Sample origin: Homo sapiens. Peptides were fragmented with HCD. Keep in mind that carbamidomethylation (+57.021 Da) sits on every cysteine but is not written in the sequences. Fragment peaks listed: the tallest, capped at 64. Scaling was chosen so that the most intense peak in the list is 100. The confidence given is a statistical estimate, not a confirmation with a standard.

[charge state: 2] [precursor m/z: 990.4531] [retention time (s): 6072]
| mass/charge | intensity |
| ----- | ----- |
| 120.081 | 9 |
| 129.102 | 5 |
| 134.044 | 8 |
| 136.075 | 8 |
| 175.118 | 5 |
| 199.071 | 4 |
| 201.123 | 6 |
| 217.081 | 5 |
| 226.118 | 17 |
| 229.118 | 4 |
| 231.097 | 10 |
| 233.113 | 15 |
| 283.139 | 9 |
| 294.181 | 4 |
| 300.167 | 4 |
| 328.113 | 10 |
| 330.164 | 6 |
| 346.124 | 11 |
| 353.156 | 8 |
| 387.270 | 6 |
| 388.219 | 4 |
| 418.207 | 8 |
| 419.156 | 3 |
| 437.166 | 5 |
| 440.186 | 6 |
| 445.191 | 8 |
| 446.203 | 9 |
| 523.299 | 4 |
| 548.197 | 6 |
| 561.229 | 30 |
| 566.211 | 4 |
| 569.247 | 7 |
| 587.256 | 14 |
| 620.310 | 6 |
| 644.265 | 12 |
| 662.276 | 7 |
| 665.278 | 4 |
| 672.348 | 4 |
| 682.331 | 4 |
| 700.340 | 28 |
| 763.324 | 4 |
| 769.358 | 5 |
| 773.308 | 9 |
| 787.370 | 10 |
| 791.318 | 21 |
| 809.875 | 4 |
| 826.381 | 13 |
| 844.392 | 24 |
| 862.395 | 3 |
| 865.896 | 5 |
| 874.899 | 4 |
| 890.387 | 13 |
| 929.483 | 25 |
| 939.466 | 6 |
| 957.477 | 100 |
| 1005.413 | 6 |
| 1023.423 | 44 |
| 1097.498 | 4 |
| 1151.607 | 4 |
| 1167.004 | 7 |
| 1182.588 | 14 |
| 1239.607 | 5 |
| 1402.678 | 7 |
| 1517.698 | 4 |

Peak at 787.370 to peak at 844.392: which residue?
The gap equals 57.022 and corresponds to glycine (G), which has a residue mass of 57.021.

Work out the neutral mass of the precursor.
1978.892 Da [(m/z − 1.00728) × 2].

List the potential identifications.
1. SGAHSFISGLPQGYDTEVD (prob. 99%)

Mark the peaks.
immonium F 120.08, y1 134.04, immonium Y 136.08, int. DT-H2O 199.07, int. IS 201.12, int. DT 217.08, int. PQ 226.12, int. EV 229.12, int. TE 231.10, y2 233.11, int. PQG 283.14, int. DTE-H2O 328.11, int. TEV 330.16, int. DTE 346.12, b4 353.16, int. GYDT 437.17, b5 440.19, y4-H2O 445.19, int. PQGY 446.20, int. PQGYD 561.23, b6-H2O 569.25, b6 587.26, b13^2 620.31, int. PQGYDT 662.28, a7 672.35, b7-H2O 682.33, b7 700.34, b8-H2O 769.36, b8 787.37, b16^2 809.88, b9-H2O 826.38, b9 844.39, a10 929.48, b10-H2O 939.47, b10 957.48, y9-H2O 1005.41, y9 1023.42, b12 1182.59, b13 1239.61, b14 1402.68, b15 1517.70

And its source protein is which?
Antigen peptide transporter 1 (TAP1, Q03518), residues 619 to 637.

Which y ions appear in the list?
y1, y2 and y9.

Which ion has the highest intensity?
That's b10 at m/z 957.477, in other words the first 10 residues (SGAHSFISGL), charge 1+.

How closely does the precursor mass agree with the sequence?
m/z calculated: 990.4527. Resulting error: +0.4 ppm.